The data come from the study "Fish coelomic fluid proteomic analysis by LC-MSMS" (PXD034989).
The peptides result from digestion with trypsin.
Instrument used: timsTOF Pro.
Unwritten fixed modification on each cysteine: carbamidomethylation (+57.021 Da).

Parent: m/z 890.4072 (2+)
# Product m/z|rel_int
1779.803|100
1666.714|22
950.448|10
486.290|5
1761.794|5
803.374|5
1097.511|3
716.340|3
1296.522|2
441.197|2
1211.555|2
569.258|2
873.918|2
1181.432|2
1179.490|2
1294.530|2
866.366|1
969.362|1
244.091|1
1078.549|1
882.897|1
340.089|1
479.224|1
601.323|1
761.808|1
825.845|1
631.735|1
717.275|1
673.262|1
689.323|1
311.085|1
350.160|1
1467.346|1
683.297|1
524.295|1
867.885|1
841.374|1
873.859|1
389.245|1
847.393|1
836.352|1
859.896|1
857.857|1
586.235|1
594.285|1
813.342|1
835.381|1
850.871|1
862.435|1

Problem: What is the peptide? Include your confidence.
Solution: IPDDQNFFSDDPLEK
Match confidence: confident, 99%

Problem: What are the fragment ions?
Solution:
prec	1779.80
y14	1666.71
y8	950.45
y4	486.29
y7	803.37
y9	1097.51
y6	716.34
b4	441.20
y10	1211.56
b5	569.26
b10	1179.49
y5	601.32
b6	683.30
b7-NH3	813.34